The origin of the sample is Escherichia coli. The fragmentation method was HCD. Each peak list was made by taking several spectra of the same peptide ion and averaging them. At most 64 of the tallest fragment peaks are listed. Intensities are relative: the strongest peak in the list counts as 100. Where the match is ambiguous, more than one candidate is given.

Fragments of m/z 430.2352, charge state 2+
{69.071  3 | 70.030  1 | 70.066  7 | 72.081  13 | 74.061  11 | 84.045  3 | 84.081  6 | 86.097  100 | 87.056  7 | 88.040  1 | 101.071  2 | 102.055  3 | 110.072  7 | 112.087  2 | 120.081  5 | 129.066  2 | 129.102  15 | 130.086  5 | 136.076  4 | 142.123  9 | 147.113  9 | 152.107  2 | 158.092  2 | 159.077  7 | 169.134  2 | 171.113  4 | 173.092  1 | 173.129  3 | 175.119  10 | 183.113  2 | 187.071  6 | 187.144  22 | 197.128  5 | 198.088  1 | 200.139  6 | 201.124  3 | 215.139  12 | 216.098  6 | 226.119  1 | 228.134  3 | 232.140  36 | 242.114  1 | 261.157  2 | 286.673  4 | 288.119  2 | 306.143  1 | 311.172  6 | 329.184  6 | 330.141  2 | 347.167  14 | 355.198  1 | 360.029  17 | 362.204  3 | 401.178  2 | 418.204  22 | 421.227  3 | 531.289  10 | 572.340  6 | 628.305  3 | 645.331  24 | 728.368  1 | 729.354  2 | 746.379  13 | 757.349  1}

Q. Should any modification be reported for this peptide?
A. Yes. The peptide carries the following: deamidation on N6.

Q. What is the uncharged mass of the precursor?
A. 858.456 Da, the result of (m/z minus 1.00728) times 2.

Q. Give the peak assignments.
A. {"y1 +R": 175.12, "y2 +G": 232.14, "y3 +N[+0.9840]": 347.17, "y4 +A": 418.20, "y5 +L": 531.29, "y6 +N": 645.33, "y7 +T": 746.38, "b2 +IT": 215.14, "b3 +N": 329.18, "y1-NH3": 158.09, "y3-NH3": 330.14, "y4-NH3": 401.18, "y7-H2O": 728.37, "y7-NH3": 729.35, "b2-H2O": 197.13, "b3-H2O": 311.17, "a2": 187.14, "prec-H2O(2+)": 421.23, "int(AN[+0.9840]-CO)": 159.08, "int(AN[+0.9840])": 187.07, "int(TN-H2O)": 198.09, "int(NL-CO)": 200.14, "int(TN)": 216.10, "int(NL)": 228.13, "immonium T": 74.06, "immonium L/I": 86.10, "immonium N": 87.06, "immonium R-NH3": 112.09}

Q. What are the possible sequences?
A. ITNLAN[+0.9840]GR
Est. probability: 99%

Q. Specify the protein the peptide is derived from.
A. Endolytic peptidoglycan transglycosylase RlpA (rlpA, P10100), residues 121 to 128.

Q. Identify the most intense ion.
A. For m/z 86.097, the assignment is immonium L/I: the immonium ion of leucine or isoleucine.